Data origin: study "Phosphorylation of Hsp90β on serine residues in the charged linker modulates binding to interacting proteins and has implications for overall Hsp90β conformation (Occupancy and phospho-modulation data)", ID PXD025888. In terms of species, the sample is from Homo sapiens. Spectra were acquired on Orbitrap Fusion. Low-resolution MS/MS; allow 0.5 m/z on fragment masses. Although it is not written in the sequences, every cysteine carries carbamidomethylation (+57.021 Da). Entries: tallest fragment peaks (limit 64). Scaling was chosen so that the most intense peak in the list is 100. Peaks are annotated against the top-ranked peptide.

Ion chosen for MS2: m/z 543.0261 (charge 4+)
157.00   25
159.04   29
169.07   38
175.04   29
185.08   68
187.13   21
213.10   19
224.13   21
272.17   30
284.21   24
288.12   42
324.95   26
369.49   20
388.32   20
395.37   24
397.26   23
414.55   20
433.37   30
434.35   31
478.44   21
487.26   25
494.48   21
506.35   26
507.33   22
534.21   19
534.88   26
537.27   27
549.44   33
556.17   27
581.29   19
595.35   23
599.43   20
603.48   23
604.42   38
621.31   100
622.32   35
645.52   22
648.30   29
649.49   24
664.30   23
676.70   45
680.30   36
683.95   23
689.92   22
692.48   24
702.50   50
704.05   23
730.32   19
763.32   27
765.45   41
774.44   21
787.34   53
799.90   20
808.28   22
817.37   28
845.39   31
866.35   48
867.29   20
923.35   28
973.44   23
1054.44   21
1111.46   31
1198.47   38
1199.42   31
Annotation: {"185.08": "y1", "434.35": "y3", "664.30": "y5", "866.35": "y7", "1054.44": "y9", "1111.46": "y10", "556.17": "y10²⁺", "1198.47": "y11", "648.30": "y12²⁺", "676.70": "y13²⁺", "621.31": "b6", "817.37": "b8", "549.44": "y4 or b12-H2O²⁺", "622.32": "b6 13C", "1199.42": "y11 13C"}
Best match: K(+8.01)TTPANPVGPSGGMSDDDK(+8.01)IR(+10.01) (confidence 99%)
PTMs: a heavy SILAC label on K1, a heavy SILAC label on K19 and a heavy SILAC label on R21
Theoretical neutral mass: 2168.0742 Da
Error: +0.5 ppm
Matched intensity: 32%
Bond coverage: 10 of 20
Protein match: Conserved oligomeric Golgi complex subunit 2 (COG2, Q14746)
Position in protein: 672-692